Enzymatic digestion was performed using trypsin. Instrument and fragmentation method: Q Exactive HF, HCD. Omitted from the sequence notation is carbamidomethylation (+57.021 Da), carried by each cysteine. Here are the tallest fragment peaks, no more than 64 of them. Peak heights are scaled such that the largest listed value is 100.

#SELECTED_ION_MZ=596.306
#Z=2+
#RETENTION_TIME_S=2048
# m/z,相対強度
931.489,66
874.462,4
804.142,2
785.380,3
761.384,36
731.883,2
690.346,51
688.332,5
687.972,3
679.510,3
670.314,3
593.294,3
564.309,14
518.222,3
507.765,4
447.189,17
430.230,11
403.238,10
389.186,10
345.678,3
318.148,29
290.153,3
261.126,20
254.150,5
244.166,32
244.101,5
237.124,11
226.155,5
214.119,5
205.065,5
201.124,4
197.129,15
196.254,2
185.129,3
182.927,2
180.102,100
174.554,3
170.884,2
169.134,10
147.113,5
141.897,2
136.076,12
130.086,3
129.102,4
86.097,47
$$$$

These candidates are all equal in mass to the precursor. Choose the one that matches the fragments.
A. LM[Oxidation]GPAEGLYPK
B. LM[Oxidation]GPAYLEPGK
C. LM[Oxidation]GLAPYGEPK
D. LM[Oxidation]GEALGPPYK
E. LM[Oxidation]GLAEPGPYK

C (LM[Oxidation]GLAPYGEPK).

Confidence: firm
Fragment ions: 86.097 -> imm(L/I), 129.102 -> y1-H2O, 130.086 -> y1-NH3, 136.076 -> imm(Y), 147.113 -> y1, 185.129 -> internal-LA, 197.129 -> b2-CH4SO, 205.065 -> internal-M[Oxidation]G, 226.155 -> y2-H2O, 244.166 -> y2, 254.150 -> b3-CH4SO, 261.126 -> b2, 290.153 -> a3, 318.148 -> b3, 345.678 -> y6++, 389.186 -> internal-M[Oxidation]GLA, 430.230 -> y4, 447.189 -> internal-PYGE, 564.309 -> p-CH4SO++, 593.294 -> y5, 690.346 -> y6, 761.384 -> y7, 874.462 -> y8, 931.489 -> y9